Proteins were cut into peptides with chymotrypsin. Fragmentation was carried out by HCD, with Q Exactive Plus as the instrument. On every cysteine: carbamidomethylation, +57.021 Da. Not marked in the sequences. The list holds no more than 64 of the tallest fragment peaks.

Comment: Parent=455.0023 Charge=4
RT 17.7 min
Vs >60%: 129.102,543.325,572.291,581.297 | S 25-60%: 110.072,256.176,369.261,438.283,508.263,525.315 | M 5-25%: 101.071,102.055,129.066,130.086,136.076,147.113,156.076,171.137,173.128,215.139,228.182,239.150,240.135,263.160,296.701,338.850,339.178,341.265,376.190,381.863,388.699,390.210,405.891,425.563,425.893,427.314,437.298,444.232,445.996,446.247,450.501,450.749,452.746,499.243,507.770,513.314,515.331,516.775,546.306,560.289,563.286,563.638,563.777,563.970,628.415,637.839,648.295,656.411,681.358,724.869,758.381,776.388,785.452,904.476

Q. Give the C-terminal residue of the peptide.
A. Lysine, K.

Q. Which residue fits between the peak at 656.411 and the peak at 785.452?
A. They sit 129.041 apart, and that matches glutamate (E) (residue mass 129.043).

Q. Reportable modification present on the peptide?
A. None to report.

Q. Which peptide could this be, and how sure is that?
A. RVISSIEQKTERNEK
Estimated confidence: 99%
Not ruled out: none in contention

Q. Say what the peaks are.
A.
ion	m/z
b5	543.325
y1-18	129.102
y9-18(2+)	572.291
y9(2+)	581.297
y8-17(2+)	508.263
b2	256.176
b5-18	525.315
b3	369.261
b4-18	438.283
y10(2+)	637.839
y6	776.388
b6	656.411
imm E	102.055
y8(2+)	516.775
y7(2+)	452.746
a5	515.331
y8-18(2+)	507.770
y11(2+)	681.358
y12(2+)	724.869
a3	341.265
a6	628.415
y1-17	130.086
y6(2+)	388.699
a2	228.182
y7	904.476
y1	147.113
b7	785.452
precursor-17(4+)	450.749
b2-17	239.150
b5-18(2+)	263.160
precursor-18(4+)	450.501
y10(3+) isotope	425.893
y4	546.306
y7-17(2+)	444.232
y10(3+)	425.563
imm Q	101.071
y6-18	758.381

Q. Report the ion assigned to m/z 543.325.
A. Ion: b5. m/z: 543.325. Corresponds to the first 5 residues (RVISS), charge 1+.

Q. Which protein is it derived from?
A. 14-3-3 protein beta/alpha (YWHAB, P31946), residues 62 to 76.

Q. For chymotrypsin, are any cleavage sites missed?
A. None were missed.